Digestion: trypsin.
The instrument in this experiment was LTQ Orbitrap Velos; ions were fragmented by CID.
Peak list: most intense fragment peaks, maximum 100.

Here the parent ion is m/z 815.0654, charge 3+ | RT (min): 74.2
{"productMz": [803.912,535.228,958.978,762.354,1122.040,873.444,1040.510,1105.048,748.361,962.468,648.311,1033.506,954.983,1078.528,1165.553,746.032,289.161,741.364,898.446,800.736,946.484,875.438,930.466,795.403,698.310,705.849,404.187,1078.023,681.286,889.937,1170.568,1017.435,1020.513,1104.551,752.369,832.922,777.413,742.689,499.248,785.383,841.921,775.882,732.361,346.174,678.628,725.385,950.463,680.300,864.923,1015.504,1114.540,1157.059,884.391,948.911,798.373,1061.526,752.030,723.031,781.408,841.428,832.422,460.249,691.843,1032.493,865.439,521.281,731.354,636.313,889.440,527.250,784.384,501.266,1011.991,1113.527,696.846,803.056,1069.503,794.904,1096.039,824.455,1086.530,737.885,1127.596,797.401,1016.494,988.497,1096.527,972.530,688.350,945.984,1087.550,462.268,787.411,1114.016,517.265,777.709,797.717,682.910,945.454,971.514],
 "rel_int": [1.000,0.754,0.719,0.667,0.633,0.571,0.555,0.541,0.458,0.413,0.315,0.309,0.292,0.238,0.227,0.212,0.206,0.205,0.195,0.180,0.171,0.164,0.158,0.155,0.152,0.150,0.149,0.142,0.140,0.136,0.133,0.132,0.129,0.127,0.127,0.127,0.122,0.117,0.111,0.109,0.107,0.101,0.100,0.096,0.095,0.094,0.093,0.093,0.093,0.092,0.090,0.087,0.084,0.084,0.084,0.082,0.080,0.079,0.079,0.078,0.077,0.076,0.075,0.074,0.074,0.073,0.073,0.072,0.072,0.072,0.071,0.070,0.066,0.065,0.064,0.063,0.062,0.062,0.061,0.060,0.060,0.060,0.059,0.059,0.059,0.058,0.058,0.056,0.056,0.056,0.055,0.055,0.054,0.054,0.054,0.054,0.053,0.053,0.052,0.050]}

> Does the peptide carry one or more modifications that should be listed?
No, none.

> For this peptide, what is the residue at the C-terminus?
R, that is, arginine.

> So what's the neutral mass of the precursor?
2442.174 Da, i.e. (m/z − 1.00728) × 3.

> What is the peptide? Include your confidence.
ISYYGNPSSVDKVASLNIMDNR - near certain, 99%

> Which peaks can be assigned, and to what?
y(4) at 535.228, y(18)^2 at 958.978, y(6) at 762.354, y(20)^2 at 1122.040, y(16)^2 at 873.444, y(19)^2 at 1040.510, y(20)^3 at 748.361, y(8) at 962.468, y(5) at 648.311, y(9) at 1033.506, b(18)^2 at 954.983, b(20)^2 iso1 at 1078.528, y(21)^2 at 1165.553, y(2) at 289.161, b(14)^2 at 741.364, b(17)^2 at 898.446, b(18)-17^2 at 946.484, y(7) at 875.438, y(17)^2 at 930.466, b(6) at 698.310, b(13)^2 at 705.849, y(3) at 404.187, b(20)^2 at 1078.023, b(6)-17 at 681.286, b(17)-17^2 at 889.937, b(19)^2 at 1020.513, b(16)-18^2 iso1 at 832.922, b(15)-18^2 at 775.882, b(14)-18^2 at 732.361, b(3)-18 at 346.174, y(18)-17^2 at 950.463, b(6)-18 at 680.300, y(16)-17^2 at 864.923, y(9)-18 at 1015.504, y(14)^2 at 781.408, b(16)^2 at 841.428, b(16)-18^2 at 832.422, b(17)-18^2 at 889.440, b(4) at 527.250, b(19)-17^2 at 1011.991, y(20)-17^2 at 1113.527, b(13)-18^2 at 696.846, b(20)-17^2 at 1069.503, y(13)^2 at 737.885, y(12)^2 at 688.350, b(18)-18^2 at 945.984, y(8)-17 at 945.454